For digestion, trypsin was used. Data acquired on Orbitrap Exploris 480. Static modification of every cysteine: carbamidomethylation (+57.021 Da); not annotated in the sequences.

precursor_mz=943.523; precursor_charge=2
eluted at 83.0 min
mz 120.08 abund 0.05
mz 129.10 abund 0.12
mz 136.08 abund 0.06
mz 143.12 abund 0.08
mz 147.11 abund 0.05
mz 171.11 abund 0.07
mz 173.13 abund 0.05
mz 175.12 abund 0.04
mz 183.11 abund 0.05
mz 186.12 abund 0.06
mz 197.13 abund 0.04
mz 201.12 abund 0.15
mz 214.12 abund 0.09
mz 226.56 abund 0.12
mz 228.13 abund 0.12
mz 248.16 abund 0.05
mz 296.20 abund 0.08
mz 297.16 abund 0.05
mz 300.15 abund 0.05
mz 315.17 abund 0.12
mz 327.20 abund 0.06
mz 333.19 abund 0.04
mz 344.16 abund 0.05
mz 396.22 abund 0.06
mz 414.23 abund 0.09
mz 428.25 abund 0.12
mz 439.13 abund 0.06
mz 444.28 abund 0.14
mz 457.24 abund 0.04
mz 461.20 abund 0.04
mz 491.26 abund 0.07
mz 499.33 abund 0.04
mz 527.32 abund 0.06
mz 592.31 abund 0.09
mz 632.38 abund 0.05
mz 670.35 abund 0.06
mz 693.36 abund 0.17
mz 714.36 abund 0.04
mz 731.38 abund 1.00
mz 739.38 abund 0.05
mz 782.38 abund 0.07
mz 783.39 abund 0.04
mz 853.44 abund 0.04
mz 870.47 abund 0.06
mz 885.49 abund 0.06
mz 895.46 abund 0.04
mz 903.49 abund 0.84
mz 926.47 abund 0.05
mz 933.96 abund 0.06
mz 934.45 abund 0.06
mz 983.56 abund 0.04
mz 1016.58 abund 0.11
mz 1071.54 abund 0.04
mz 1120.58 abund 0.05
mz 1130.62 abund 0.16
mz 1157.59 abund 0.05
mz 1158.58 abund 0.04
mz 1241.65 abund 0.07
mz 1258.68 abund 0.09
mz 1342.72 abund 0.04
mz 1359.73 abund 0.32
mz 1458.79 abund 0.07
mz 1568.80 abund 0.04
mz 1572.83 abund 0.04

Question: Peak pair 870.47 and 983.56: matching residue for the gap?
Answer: The residue matching the gap of 113.09 is leucine or isoleucine (L/I), residue mass 113.08.

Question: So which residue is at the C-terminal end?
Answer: Lysine, written K.

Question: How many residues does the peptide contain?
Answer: Peptide length = 17 residues.

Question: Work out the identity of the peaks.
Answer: 147.11 (y1) | 333.19 (y2) | 491.26 (y4) | 592.31 (y5) | 693.36 (y6) | 903.49 (y8) | 1016.58 (y9) | 1130.62 (y10) | 1258.68 (y11) | 1359.73 (y12) | 1458.79 (y13) | 1572.83 (y14) | 201.12 (b2) | 428.25 (b4) | 527.32 (b5) | 870.47 (b8) | 983.56 (b9) | 129.10 (y1-H2O) | 885.49 (y8-H2O) | 1241.65 (y11-NH3) | 183.11 (b2-H2O) | 296.20 (b3-H2O) | 853.44 (b8-NH3) | 173.13 (a2) | 499.33 (a5) | 186.12 (int. NV-CO) | 214.12 (int. NV) | 228.13 (int. IN) | 315.17 (int. SIN) | 327.20 (int. INV) | 344.16 (int. TQN) | 414.23 (int. SINV) | 457.24 (int. TQNI)

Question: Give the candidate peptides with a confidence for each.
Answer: ISINVTQNIPITTGTWK (prob. 99%)

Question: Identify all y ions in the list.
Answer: y1, y2, y4, y5, y6, y8, y9, y10, y11, y12, y13 and y14.

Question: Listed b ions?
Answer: b2, b4, b5, b8 and b9.